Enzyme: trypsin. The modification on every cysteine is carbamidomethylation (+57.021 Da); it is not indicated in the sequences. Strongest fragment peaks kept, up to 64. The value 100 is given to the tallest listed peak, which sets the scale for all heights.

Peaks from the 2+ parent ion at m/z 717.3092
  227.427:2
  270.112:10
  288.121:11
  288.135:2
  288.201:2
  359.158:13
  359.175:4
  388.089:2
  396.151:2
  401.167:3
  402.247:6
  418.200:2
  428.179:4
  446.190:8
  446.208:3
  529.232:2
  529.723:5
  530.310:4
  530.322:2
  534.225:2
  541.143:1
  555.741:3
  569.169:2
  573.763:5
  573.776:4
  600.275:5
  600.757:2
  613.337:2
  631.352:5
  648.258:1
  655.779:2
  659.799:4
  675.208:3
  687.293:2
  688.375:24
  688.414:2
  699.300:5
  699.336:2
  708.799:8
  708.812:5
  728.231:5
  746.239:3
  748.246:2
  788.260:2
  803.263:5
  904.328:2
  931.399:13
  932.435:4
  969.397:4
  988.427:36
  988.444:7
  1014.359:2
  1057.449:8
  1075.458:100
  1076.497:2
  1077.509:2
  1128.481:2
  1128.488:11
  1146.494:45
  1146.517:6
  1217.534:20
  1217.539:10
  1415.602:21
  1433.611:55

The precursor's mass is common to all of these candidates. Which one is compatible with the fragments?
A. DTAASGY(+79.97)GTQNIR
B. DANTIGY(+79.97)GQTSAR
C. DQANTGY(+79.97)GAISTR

Option A.

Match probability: 99%
Fragment assignments:
* 270.112 = b3-H2O
* 288.121 = b3
* 288.201 = y2
* 359.158 = b4
* 388.089 = internal SGY(+79.97)
* 402.247 = y3
* 428.179 = b5-H2O
* 446.190 = b5
* 529.232 = y9-H2O(2+)
* 529.723 = y9-NH3(2+)
* 530.310 = y4
* 600.757 = y11-NH3(2+)
* 613.337 = y5-H2O
* 631.352 = y5
* 659.799 = y12(2+)
* 688.375 = y6
* 708.799 = precursor-NH3(2+)
* 728.231 = b7-H2O
* 746.239 = b7
* 803.263 = b8
* 931.399 = y7
* 988.427 = y8
* 1014.359 = b10-H2O
* 1057.449 = y9-H2O
* 1075.458 = y9
* 1128.481 = y10-H2O
* 1146.494 = y10
* 1217.534 = y11
* 1433.611 = precursor